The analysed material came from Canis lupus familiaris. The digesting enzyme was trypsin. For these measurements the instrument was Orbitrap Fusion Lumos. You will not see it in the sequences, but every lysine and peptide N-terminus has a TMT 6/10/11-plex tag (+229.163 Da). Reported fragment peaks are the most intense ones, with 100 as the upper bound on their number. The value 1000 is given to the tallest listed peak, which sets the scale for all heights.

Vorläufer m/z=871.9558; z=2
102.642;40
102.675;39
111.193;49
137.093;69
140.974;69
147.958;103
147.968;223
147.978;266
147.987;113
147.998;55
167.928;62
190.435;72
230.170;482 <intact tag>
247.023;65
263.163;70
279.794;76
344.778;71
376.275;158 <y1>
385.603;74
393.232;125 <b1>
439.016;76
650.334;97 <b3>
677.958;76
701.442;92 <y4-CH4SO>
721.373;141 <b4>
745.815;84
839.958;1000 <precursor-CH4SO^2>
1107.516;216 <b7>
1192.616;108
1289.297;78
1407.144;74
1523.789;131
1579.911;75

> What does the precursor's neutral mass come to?
1741.897 Da, found by subtracting 1.00728 from the m/z and multiplying the difference by 2.

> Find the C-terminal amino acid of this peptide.
K, lysine.

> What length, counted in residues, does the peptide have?
Number of residues: 10.

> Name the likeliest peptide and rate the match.
YQEAQEEIM(+15.99)K - very high

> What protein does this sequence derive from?
Retinoic acid induced 14 (RAI14, A0A8C0LXK3), residues 644 to 653.

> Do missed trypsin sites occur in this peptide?
Zero missed sites.

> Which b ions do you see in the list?
b1, b3, b4 and b7.